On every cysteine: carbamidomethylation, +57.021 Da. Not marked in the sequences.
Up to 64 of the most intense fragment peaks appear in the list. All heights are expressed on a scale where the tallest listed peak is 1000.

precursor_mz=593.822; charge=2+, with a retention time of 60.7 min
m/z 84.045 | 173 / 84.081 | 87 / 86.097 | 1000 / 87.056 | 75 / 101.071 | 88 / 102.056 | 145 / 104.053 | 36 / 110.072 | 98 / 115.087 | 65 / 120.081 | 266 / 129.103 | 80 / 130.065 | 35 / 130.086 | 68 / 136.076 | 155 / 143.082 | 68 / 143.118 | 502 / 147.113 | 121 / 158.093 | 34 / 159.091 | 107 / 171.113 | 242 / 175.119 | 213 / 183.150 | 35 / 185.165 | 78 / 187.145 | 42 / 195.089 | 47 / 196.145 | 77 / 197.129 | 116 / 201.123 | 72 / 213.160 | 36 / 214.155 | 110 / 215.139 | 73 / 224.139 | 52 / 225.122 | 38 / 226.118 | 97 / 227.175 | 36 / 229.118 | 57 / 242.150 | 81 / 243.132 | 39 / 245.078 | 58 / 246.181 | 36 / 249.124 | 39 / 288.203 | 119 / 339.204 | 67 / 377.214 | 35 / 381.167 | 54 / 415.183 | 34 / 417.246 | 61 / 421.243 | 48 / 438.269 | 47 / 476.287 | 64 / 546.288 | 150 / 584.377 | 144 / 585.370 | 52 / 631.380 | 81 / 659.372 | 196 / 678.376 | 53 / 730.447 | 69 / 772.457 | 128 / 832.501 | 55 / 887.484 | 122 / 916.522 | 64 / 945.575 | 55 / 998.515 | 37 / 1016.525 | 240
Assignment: AVEDLLEEIR, probability 99%
Formula: C51H87N13O19
Theoretical neutral mass: 1185.6241 Da
Matched intensity: 55%
Bonds covered: 8 of 9
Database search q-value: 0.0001
Observed mass: 1185.629 Da
Residues the ladder does not order: A1-V2
Assignments:
86.097 → imm. L/I
143.118 → a2
171.113 → b2
1016.525 → y8
175.119 → y1
659.372 → y5
84.045 → imm. E-18
546.288 → y4
102.056 → imm. E
772.457 → y6
887.484 → y7
288.203 → y2
215.139 → LE-28 internal
201.123 → VE-28 internal
417.246 → y3
245.078 → ED internal
229.118 → VE internal
243.132 → LE internal
225.122 → LE-18 internal
998.515 → y8-18
227.175 → LL internal
415.183 → b4
158.093 → y1-17

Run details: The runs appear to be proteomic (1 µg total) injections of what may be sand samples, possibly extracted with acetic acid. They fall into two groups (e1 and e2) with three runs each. Digestion enzyme: trypsin. Fragmentation was done with HCD.